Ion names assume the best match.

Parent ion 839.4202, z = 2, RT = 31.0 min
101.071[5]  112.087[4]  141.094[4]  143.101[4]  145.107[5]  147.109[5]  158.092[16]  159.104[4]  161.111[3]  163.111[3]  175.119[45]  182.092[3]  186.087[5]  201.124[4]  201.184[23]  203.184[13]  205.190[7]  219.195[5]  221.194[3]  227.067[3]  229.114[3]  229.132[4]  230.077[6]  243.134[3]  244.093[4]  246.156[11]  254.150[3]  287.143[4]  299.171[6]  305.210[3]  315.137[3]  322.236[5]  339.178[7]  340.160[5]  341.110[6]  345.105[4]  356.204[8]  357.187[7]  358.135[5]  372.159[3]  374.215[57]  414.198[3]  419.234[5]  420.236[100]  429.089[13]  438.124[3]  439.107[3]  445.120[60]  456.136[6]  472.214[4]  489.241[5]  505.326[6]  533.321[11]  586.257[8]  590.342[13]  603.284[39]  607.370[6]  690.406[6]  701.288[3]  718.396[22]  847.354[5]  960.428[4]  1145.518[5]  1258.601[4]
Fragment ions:
m/z 175.119: y1 +R
m/z 246.156: y2 +A
m/z 374.215: y3 +Q
m/z 489.241: y4 +D
m/z 603.284: y5 +N
m/z 847.354: y7 +ED
m/z 1145.518: y10 +GQI
m/z 1258.601: y11 +L
m/z 420.236: b1 +[iTRAQ8plex]-D
m/z 533.321: b2 +L
m/z 590.342: b3 +G
m/z 158.092: y1-NH3
m/z 229.132: y2-NH3
m/z 356.204: y3-H2O
m/z 357.187: y3-NH3
m/z 472.214: y4-NH3
m/z 586.257: y5-NH3
m/z 701.288: y6-NH3
m/z 505.326: a2
m/z 186.087: internal GQ
m/z 230.077: internal DN
m/z 243.134: internal IE
m/z 244.093: internal DQ
m/z 299.171: internal LGQ
m/z 345.105: internal DND
m/z 358.135: internal NDQ
m/z 101.071: Imm-Q
m/z 112.087: Imm-R-NH3
m/z 305.210: whole tag
Match: [iTRAQ8plex]-DLGQIEDNDQAR (very high)
Modifications: an iTRAQ 8-plex tag on the N-terminus
Molecular formula: C61[13C]7H112N21[15N]O27
Theoretical neutral mass: 1676.8272 Da
Intensity explained: 60%
Source protein: Disco-interacting protein 2 homolog C (Dip2c, D3ZZB0)
Neutral mass: 1676.826 Da
Order not fixed by the main ion series: Q4-I5, E6-D7

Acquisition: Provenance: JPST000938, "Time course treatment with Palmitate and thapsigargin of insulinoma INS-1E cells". Species sampled: Rattus rattus. Experimental condition: material: INS-1E insulinoma cells; strain: INS-1E. The digesting enzyme was trypsin. Note that the data were acquired on LTQ Orbitrap Velos with HCD fragmentation.